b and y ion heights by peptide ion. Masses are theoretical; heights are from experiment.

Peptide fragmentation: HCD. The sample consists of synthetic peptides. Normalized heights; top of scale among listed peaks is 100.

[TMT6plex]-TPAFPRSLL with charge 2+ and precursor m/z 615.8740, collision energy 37
132.102	3	y1
245.186	5	y2
331.218	75	b1
332.218	7	y3
450.269	22	b6^2+
450.769	9	y8^2+
493.785	8	b7^2+
499.308	16	b3
550.327	11	b8^2+
585.372	15	y5
646.376	53	b4
732.440	5	y6
803.477	6	y7
900.530	100	y8

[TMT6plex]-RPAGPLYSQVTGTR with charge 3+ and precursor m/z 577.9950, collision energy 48
175.119	95	y1
193.639	12	b1^2+
242.166	4	b2^2+
276.167	7	y2
277.684	12	b3^2+
306.195	50	b4^2+
333.188	22	y3
354.721	100	b5^2+
386.271	32	b1
411.263	58	b6^2+
434.236	53	y4
483.324	3	b2
492.795	27	b7^2+
533.304	38	y5
536.311	27	b8^2+
554.361	6	b3
600.340	20	b9^2+
611.383	31	b4
661.363	16	y6
708.435	9	b5
748.395	53	y7
821.519	18	b6
911.458	24	y8
1024.542	6	y9
1071.615	7	b8
1121.595	4	y10
1178.616	4	y11
1199.673	3	b9
1346.706	4	y13

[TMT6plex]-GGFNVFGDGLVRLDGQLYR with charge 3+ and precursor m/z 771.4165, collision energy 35
175.119	27	y1
287.192	3	b1
338.182	3	y2
344.213	3	b2
451.266	2	y3
491.282	6	b3
510.783	1	y8^2+
560.317	2	y9^2+
605.324	24	b4
636.346	44	y5
645.370	100	y11^2+
702.883	1	y12^2+
704.393	25	b5
724.896	5	b12^2+
731.394	3	y13^2+
751.373	8	y6
781.438	1	b13^2+
804.928	4	y14^2+
838.952	32	b14^2+
851.461	6	b6
854.462	2	y15^2+
864.457	11	y7
867.462	3	b15^2+
908.483	3	b7
911.484	2	y16^2+
931.492	19	b16^2+
988.034	10	b17^2+
1013.529	3	y18^2+
1023.510	38	b8
1069.565	11	b18^2+
1080.531	12	b9
1193.615	4	b10
1289.732	2	y11
1292.684	2	b11

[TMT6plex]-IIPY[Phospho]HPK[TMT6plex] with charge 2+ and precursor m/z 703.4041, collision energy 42
343.254	76	b1
376.276	23	y1
427.212	1	y4^2+
456.338	44	b2
473.328	100	y2
475.739	5	y5^2+
553.391	2	b3
610.387	8	y3
796.421	4	b4
933.480	3	b5
950.470	14	y5
1063.554	3	y6

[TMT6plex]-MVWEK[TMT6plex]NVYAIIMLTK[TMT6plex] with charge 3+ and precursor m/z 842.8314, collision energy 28
361.211	4	b1
376.276	28	y1
460.279	6	b2
477.323	32	y2
566.833	5	b5^2+
590.407	26	y3
623.855	6	b6^2+
673.389	40	b7^2+
721.448	37	y4
754.920	32	b8^2+
775.401	6	b4
790.439	51	b9^2+
834.532	34	y5
846.981	100	b10^2+
876.547	7	y11^2+
903.523	58	b11^2+
941.068	3	y12^2+
947.616	9	y6
969.043	37	b12^2+
1018.653	8	y7
1025.585	17	b13^2+
1034.107	5	y13^2+
1076.109	12	b14^2+
1181.717	8	y8

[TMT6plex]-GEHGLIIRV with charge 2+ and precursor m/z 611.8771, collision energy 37
274.187	7	y2
287.192	10	b1
305.661	56	b4^2+
362.203	100	b5^2+
387.271	6	y3
404.264	12	y7^2+
416.234	37	b2
418.745	57	b6^2+
475.287	7	b7^2+
500.355	4	y4
553.338	39	b8^2+
610.315	28	b4
613.440	5	y5
670.461	14	y6
723.399	46	b5
807.520	35	y7
836.483	29	b6
936.562	5	y8
949.567	14	b7

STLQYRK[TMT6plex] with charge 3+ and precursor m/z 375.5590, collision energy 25
189.087	7	b2
266.692	1	y2^2+
348.224	10	y3^2+
376.276	91	y1
412.253	29	y4^2+
468.795	100	y5^2+
519.319	21	y6^2+

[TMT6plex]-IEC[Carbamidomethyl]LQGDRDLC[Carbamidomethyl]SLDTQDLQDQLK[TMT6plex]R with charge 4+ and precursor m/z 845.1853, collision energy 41
175.119	96	y1
266.692	3	y2^2+
323.234	6	y3^2+
343.254	49	b1
387.263	100	y4^2+
444.777	11	y5^2+
472.297	46	b2
508.806	7	y6^2+
532.377	4	y2
565.348	88	y7^2+
601.313	8	b8^2+
632.328	62	b3
658.827	40	b9^2+
686.891	4	y9^2+
715.369	14	b10^2+
737.415	42	y10^2+
745.412	36	b4
773.519	20	y4
778.408	8	y17^3+
794.928	13	y11^2+
795.384	22	b11^2+
838.900	25	b12^2+
851.470	10	y12^2+
873.470	35	b5
888.546	16	y5
894.986	9	y13^2+
930.492	10	b6
952.956	65	b14^2+
969.481	4	y22^3+
975.002	5	y14^2+
1003.480	7	b15^2+
1012.496	6	y23^3+
1016.605	11	y6
1031.544	6	y15^2+
1045.519	27	b7
1067.509	7	b16^2+
1089.057	8	y16^2+
1125.022	30	b17^2+
1129.689	10	y7
1201.620	6	b8
1244.716	12	y8
1303.107	5	b20^2+
1316.647	13	b9

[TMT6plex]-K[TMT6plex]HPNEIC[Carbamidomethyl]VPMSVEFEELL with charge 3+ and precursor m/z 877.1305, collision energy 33
132.102	4	y1
245.186	8	y2
532.816	7	b5^2+
587.428	5	b1
589.358	11	b6^2+
669.374	36	b7^2+
718.908	100	b8^2+
724.487	4	b2
767.434	5	b9^2+
832.954	21	b10^2+
876.471	15	b11^2+
926.005	7	b12^2+
990.526	31	b13^2+
1064.060	3	b14^2+
1128.582	3	b15^2+
1193.103	3	b16^2+
1436.808	4	b8

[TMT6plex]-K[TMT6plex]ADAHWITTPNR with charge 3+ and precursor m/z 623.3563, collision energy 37
175.119	23	y1
294.218	3	b1^2+
329.736	2	b2^2+
386.215	12	y3
387.250	99	b3^2+
422.768	23	b4^2+
487.262	7	y4
491.298	100	b5^2+
512.770	4	y8^2+
548.288	3	y9^2+
584.337	36	b6^2+
587.428	5	b1
588.310	41	y5
640.879	17	b7^2+
658.465	1	b2
691.403	2	b8^2+
701.394	50	y6
741.927	2	b9^2+
773.492	31	b3
844.529	15	b4
887.473	51	y7
981.588	10	b5
1024.532	7	y8
1095.569	20	y9
1210.596	2	y10

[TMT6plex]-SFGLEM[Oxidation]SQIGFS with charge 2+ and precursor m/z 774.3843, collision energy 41
253.118	5	y2
317.202	9	b1
464.271	9	b2
521.292	47	b3
634.376	68	b4
763.419	100	b5
910.454	14	b6
997.486	9	b7
1125.545	5	b8

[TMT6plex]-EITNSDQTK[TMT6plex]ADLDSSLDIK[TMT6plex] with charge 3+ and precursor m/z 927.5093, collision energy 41
359.213	100	b1
376.276	66	y1
472.297	39	b2
489.360	90	y2
573.345	15	b3
604.387	18	y3
687.387	14	b4
717.471	6	y4
738.409	12	b9^2+
774.419	12	b5
831.441	25	b11^2+
889.446	39	b6
945.496	15	b13^2+
946.541	7	y13^2+
1006.562	7	y7
1017.505	11	b7
1118.553	5	b8
1119.646	10	y8
1234.673	5	y9
1305.710	6	y10